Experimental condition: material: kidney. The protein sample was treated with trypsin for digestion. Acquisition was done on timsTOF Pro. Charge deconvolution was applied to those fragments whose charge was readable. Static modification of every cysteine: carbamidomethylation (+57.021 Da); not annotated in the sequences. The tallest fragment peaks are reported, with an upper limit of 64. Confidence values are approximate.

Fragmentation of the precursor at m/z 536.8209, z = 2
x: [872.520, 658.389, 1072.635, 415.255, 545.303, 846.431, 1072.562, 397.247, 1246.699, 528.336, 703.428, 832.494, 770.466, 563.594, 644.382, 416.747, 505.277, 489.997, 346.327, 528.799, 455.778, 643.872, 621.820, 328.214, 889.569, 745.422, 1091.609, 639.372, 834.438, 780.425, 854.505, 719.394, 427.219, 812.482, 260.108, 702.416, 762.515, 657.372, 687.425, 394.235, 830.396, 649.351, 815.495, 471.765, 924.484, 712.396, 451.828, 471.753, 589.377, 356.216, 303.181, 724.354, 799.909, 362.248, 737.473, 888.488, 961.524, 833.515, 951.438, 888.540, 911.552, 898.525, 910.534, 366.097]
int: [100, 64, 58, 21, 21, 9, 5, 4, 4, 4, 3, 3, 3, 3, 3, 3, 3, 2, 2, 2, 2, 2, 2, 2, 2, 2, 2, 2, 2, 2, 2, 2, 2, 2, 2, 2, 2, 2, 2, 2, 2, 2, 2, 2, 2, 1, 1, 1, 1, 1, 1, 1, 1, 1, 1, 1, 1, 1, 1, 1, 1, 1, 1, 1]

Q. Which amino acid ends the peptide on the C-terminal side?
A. Arginine, written R.

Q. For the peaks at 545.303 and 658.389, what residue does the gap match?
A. Taking the difference yields 113.086, in agreement with leucine or isoleucine (L/I), residue mass 113.084.

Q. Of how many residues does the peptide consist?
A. 8 amino acid residues.

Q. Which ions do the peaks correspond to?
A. 303.181 y2 +QR | 545.303 y4 +EL | 658.389 y5 +L | 872.520 y6 +K[hydroxyisobutyryl] | 415.255 b3 +SIK[hydroxyisobutyryl] | 528.336 b4 +L | 770.466 b6 +EL | 898.525 b7 +Q | 854.505 y6-H2O | 397.247 b3-H2O | 639.372 b5-H2O | 1072.635 parent | 356.216 int. LEL

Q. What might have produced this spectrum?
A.
  SIK[hydroxyisobutyryl]LELQR: strong, 90%